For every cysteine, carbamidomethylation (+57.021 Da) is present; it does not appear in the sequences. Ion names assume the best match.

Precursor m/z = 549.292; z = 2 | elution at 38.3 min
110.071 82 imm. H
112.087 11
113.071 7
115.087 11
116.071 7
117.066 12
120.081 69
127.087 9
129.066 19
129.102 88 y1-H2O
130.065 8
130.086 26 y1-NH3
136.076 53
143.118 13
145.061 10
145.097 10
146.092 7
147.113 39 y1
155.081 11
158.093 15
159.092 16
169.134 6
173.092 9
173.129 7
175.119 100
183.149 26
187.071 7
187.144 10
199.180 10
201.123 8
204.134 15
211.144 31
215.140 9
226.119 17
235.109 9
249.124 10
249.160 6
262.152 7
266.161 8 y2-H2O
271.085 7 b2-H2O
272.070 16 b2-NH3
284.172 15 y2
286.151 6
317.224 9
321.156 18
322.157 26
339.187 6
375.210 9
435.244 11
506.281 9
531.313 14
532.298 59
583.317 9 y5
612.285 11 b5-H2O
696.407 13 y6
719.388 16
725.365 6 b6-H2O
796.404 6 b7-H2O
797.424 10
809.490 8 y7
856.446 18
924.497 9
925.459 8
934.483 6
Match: QCILDLAHK
Probability: 0.99
Modifications: only the fixed ones
Molecular formula: C47H80N14O14S
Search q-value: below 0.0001
Taxon: Oryctolagus cuniculus
Residues whose order the peaks leave open: Q1-C2, D5-A7

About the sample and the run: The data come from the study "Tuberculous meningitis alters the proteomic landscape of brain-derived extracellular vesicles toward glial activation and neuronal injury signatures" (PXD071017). Material from Oryctolagus cuniculus was analysed. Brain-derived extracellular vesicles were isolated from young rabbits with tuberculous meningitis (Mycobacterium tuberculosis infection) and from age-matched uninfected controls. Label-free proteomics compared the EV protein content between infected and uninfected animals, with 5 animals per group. The sample: material: brain-derived extracellular vesicles. Cleavage enzyme: trypsin. Analysis was carried out on Orbitrap Exploris 240.